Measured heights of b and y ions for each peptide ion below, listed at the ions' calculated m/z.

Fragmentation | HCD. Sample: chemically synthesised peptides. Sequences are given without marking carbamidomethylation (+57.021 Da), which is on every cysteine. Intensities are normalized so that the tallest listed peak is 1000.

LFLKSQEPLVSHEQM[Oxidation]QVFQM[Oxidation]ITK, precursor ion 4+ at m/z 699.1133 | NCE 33
-----
    147.113|273 <y1>
    248.160|444 <y2>
    261.160|898 <b2>
    359.218|35 <b6 2+>
    361.245|180 <y3>
    374.244|166 <b3>
    392.207|86 <y6 2+>
    423.740|82 <b7 2+>
    472.266|261 <b8 2+>
    508.280|274 <y4>
    528.808|35 <b9 2+>
    546.295|60 <b14 3+>
    589.371|79 <b5>
    595.306|74 <b15 3+>
    636.339|278 <y5>
    717.429|122 <b6>
    754.909|58 <b13 2+>
    783.407|1000 <y6>
    807.403|62 <y20 3+>
    818.938|190 <b14 2+>
    846.472|485 <b7>
    869.419|243 <y14 2+>
    882.475|265 <y7>
    892.456|230 <b15 2+>
    925.961|77 <y15 2+>
    956.485|161 <b16 2+>
    974.487|158 <y16 2+>
    1010.534|103 <y8>
    1155.677|53 <b10>
    1157.569|51 <y9>
    1414.671|57 <y11>
-----

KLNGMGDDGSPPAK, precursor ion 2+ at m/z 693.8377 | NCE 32
-----
    147.113|101 <y1>
    218.150|25 <y2>
    242.186|88 <b2>
    315.203|233 <y3>
    356.229|46 <b3>
    412.255|1000 <y4>
    413.251|133 <b4>
    416.187|16 <b8 2+>
    488.214|17 <b10 2+>
    499.287|37 <y5>
    536.740|30 <b11 2+>
    544.291|60 <b5>
    556.309|181 <y6>
    601.313|28 <b6>
    620.785|13 <b13 2+>
    629.790|12 <y13 2+>
    671.336|121 <y7>
    716.340|64 <b7>
    786.363|34 <y8>
    831.367|94 <b8>
    843.384|217 <y9>
    888.388|31 <b9>
    974.425|74 <y10>
    975.420|345 <b10>
    1031.446|196 <y11>
    1072.473|34 <b11>
    1145.489|366 <y12>
    1240.563|67 <b13>
    1258.573|198 <y13>
-----

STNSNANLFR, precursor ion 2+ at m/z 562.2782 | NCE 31
-----
    175.119|184 <y1>
    189.087|324 <b2>
    303.130|62 <b3>
    322.187|307 <y2>
    390.162|53 <b4>
    435.271|219 <y3>
    468.238|32 <y8 2+>
    504.205|9 <b5>
    549.314|428 <y4>
    575.242|23 <b6>
    620.352|600 <y5>
    734.394|616 <y6>
    802.369|8 <b8>
    821.426|801 <y7>
    935.469|1000 <y8>
-----

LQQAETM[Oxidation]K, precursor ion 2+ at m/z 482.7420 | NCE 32
-----
    147.113|196 <y1>
    242.150|1000 <b2>
    395.196|481 <y3>
    426.200|528 <y7 2+>
    595.276|583 <y5>
    723.334|970 <y6>
-----

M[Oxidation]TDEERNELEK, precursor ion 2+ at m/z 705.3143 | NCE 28
-----
    147.113|1000 <y1>
    249.090|296 <b2>
    276.155|689 <y2>
    364.117|168 <b3>
    389.239|390 <y3>
    394.717|14 <y6 2+>
    446.677|23 <b7 2+>
    459.238|64 <y7 2+>
    493.160|99 <b4>
    511.198|498 <b8 2+>
    518.282|49 <y4>
    523.759|404 <y8 2+>
    567.740|179 <b9 2+>
    581.273|178 <y9 2+>
    622.202|56 <b5>
    631.797|150 <y10 2+>
    632.262|182 <b10 2+>
    778.304|51 <b6>
    788.426|151 <y6>
    892.346|38 <b7>
    917.469|113 <y7>
    1021.389|336 <b8>
    1046.511|135 <y8>
    1134.473|368 <b9>
    1161.538|143 <y9>
    1262.586|53 <y10>
    1263.516|491 <b10>
-----

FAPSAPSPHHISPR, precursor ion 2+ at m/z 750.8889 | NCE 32
-----
    175.119|25 <y1>
    219.113|53 <b2>
    272.172|53 <y2>
    316.166|13 <b3>
    359.204|125 <y3>
    403.198|30 <b4>
    422.233|101 <y7 2+>
    465.749|21 <y8 2+>
    472.288|76 <y4>
    474.235|38 <b5>
    514.275|286 <y9 2+>
    549.794|181 <y10 2+>
    571.287|4 <b6>
    593.310|79 <y11 2+>
    609.347|123 <y5>
    641.836|1000 <y12 2+>
    677.355|84 <y13 2+>
    746.406|37 <y6>
    843.458|177 <y7>
    892.431|8 <b9>
    930.490|70 <y8>
    1027.543|792 <y9>
    1029.490|19 <b10>
    1098.580|91 <y10>
    1142.574|17 <b11>
    1185.612|101 <y11>
    1229.606|10 <b12>
    1282.665|129 <y12>
-----

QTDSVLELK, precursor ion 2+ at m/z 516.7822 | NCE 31
-----
    147.113|510 <y1>
    230.114|98 <b2>
    260.197|976 <y2>
    389.239|326 <y3>
    502.324|1000 <y4>
    601.392|419 <y5>
    688.424|434 <y6>
    803.451|608 <y7>
    904.499|229 <y8>
-----

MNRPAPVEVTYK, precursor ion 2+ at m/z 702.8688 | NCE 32
-----
    147.113|570 <y1>
    246.091|38 <b2>
    310.176|659 <y2>
    334.171|97 <b6 2+>
    369.705|57 <y6 2+>
    383.705|81 <b7 2+>
    402.192|299 <b3>
    411.224|440 <y3>
    448.226|351 <b8 2+>
    497.761|137 <b9 2+>
    510.292|170 <y4>
    548.284|172 <b10 2+>
    570.282|170 <b5>
    580.327|20 <y10 2+>
    629.816|21 <b11 2+>
    639.335|68 <y5>
    667.334|19 <b6>
    738.403|93 <y6>
    766.403|269 <b7>
    835.456|74 <y7>
    895.445|1000 <b8>
    994.514|314 <b9>
    1003.546|175 <y9>
    1095.562|423 <b10>
    1258.625|178 <b11>
-----

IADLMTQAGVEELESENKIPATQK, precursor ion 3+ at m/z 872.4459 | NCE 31
-----
    147.113|41 <y1>
    185.128|179 <b2>
    275.171|61 <y2>
    300.155|924 <b3>
    376.219|106 <y3>
    413.239|135 <b4>
    447.256|29 <y4>
    450.269|15 <y8 2+>
    544.309|1000 <y5>
    558.306|19 <y10 2+>
    622.828|14 <y11 2+>
    645.328|18 <b6>
    657.393|89 <y6>
    679.370|26 <y12 2+>
    743.891|25 <y13 2+>
    773.386|13 <b7>
    785.488|32 <y7>
    808.412|61 <y14 2+>
    844.423|22 <b8>
    857.947|25 <y15 2+>
    886.457|163 <y16 2+>
    899.531|54 <y8>
    901.445|9 <b9>
    921.976|200 <y17 2+>
    986.005|77 <y18 2+>
    1036.514|225 <b19 2+>
    1036.529|225 <y19 2+>
    1085.041|8 <b20 2+>
    1102.049|136 <y20 2+>
    1115.605|84 <y10>
    1158.591|20 <y21 2+>
    1216.105|52 <y22 2+>
    1244.648|89 <y11>
    1251.623|36 <y23 2+>
    1357.732|45 <y12>
    1486.775|40 <y13>
    1615.817|50 <y14>
    1714.886|8 <y15>
    1771.907|23 <y16>
    1842.944|12 <y17>
-----

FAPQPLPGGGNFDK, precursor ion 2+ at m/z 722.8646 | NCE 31
-----
    147.113|36 <y1>
    219.113|29 <b2>
    396.188|88 <y8 2+>
    444.224|19 <b4>
    501.256|17 <y10 2+>
    580.273|18 <y5>
    613.812|145 <y12 2+>
    637.294|21 <y6>
    649.330|18 <y13 2+>
    654.361|18 <b6>
    694.315|28 <y7>
    791.368|623 <y8>
    904.452|34 <y9>
    1001.505|1000 <y10>
    1226.616|45 <y12>
-----

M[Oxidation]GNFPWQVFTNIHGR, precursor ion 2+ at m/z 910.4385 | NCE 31
-----
    175.119|206 <y1>
    205.064|349 <b2>
    232.140|124 <y2>
    319.107|420 <b3>
    369.199|186 <y3>
    466.175|246 <b4>
    677.854|170 <y11 2+>
    697.374|191 <y6>
    844.442|479 <y7>
    943.511|351 <y8>
    1071.569|345 <y9>
    1257.649|331 <y10>
    1354.702|1000 <y11>
-----

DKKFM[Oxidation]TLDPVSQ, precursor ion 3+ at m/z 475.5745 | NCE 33
-----
    147.076|1000 <y1>
    234.108|935 <y2>
    244.129|67 <b2>
    372.224|23 <b3>
    384.191|9 <b6 2+>
    440.733|70 <b7 2+>
    498.247|299 <b8 2+>
    519.293|35 <b4>
    546.773|98 <b9 2+>
    596.308|27 <b10 2+>
    666.328|22 <b5>
    767.376|24 <b6>
    880.460|62 <b7>
    995.487|104 <b8>
-----

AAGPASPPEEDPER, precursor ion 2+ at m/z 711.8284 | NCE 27
-----
    143.081|16 <b2>
    175.119|18 <y1>
    200.103|18 <b3>
    297.156|73 <b4>
    304.162|2 <y2>
    368.193|94 <b5>
    401.214|219 <y3>
    436.193|12 <y7 2+>
    455.225|240 <b6>
    484.720|431 <y8 2+>
    516.241|33 <y4>
    528.236|54 <y9 2+>
    552.278|27 <b7>
    612.281|264 <y11 2+>
    640.791|279 <y12 2+>
    645.284|20 <y5>
    649.330|2 <b8>
    676.310|17 <y13 2+>
    774.326|11 <y6>
    778.373|4 <b9>
    871.379|125 <y7>
    907.416|8 <b10>
    968.432|1000 <y8>
    1022.443|18 <b11>
    1055.464|193 <y9>
    1126.501|41 <y10>
    1223.554|13 <y11>
    1248.538|3 <b13>
    1280.575|12 <y12>
-----